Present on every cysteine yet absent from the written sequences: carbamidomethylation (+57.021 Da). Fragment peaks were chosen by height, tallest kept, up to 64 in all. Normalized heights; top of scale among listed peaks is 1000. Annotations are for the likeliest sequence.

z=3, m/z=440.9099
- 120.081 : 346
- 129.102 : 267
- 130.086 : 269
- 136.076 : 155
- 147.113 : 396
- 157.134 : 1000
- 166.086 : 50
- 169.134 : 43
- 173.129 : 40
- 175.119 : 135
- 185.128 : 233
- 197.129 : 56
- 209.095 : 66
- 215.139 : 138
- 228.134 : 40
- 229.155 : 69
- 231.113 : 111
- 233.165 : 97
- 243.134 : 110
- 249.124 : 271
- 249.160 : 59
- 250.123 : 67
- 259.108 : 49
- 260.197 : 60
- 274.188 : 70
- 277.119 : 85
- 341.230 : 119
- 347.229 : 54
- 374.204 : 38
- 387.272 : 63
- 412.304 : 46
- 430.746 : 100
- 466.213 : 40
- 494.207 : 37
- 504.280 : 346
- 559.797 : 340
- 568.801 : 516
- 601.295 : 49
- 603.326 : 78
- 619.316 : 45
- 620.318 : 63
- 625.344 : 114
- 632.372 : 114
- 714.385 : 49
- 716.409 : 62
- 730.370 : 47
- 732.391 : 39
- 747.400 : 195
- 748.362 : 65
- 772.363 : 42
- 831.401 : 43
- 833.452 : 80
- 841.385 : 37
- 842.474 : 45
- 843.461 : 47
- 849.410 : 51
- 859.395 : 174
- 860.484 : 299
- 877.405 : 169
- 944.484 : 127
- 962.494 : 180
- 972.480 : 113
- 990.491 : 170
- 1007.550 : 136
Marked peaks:
147.113 → y1 +K
260.197 → y2 +I
347.229 → y3 +S
632.372 → y5 +RE
747.400 → y6 +D
374.204 → y6^2
860.484 → y7 +L
430.746 → y7^2
1007.550 → y8 +F
504.280 → y8^2
568.801 → y9^2 +E
625.344 → y10^2 +L
185.128 → b2 +AL
129.102 → y1-H2O
130.086 → y1-NH3
730.370 → y6-NH3
842.474 → y7-H2O
843.461 → y7-NH3
559.797 → y9-H2O^2
157.134 → a2
215.139 → internal LE-CO
243.134 → internal LE
249.124 → internal EF-CO
259.108 → internal EF-H2O
277.119 → internal EF
120.081 → immonium F
Suggested sequence: ALEFLDRESIK (99%)
Modified residues: none | Formula: C59H97N15O19 | Cleavages seen: 9 of 10 | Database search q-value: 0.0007 | Observed mass: 1319.708 Da | Specificity: one end was not made by the enzyme

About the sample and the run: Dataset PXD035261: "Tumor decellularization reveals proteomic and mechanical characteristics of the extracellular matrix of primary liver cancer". Sample: Homo sapiens. The peptides come from proteins digested with trypsin. Fragmentation was carried out by HCD, with Orbitrap Fusion Lumos as the instrument.